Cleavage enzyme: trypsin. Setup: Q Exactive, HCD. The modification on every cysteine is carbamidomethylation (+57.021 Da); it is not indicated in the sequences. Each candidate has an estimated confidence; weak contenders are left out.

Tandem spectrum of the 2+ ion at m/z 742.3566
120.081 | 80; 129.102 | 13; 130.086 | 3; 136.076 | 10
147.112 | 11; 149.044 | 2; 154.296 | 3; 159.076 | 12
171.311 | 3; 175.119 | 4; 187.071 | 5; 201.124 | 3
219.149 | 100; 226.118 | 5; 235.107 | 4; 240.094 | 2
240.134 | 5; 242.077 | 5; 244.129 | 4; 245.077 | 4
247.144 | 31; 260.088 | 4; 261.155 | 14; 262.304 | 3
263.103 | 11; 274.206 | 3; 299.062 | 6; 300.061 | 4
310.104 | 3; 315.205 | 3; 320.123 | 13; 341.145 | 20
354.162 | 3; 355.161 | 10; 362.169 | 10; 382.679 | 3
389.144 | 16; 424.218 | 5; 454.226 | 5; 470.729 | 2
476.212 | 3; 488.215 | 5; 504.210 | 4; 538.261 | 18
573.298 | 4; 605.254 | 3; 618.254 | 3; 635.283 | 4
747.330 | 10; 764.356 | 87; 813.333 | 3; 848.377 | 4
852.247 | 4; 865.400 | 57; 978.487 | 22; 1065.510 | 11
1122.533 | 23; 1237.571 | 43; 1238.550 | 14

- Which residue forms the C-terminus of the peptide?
  K = lysine.

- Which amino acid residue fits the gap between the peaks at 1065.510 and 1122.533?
  The interval measures 57.023 and matches glycine (G), residue mass 57.021.

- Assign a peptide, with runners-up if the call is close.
  VFDGSITPENYNK (99%)

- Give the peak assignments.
  a2 at 219.15; y6 at 764.36; imm F at 120.08; y7 at 865.40; y11 at 1237.57; b2 at 247.14; y10 at 1122.53; y8 at 978.49; internal PEN at 341.15; y4 at 538.26; y2 at 261.16; internal FDG at 320.12; y1-H2O at 129.10; internal FD at 263.10; y9 at 1065.51; y1 at 147.11; b3 at 362.17; imm Y at 136.08; y6-NH3 at 747.33; y3 at 424.22; internal DGS-H2O at 242.08; b5-H2O at 488.22; y2-NH3 at 244.13; internal DGS at 260.09; internal PENY at 504.21; y7-NH3 at 848.38; internal FD-CO at 235.11; internal PENYN at 618.25; y6++ at 382.68; y1-NH3 at 130.09; internal SI at 201.12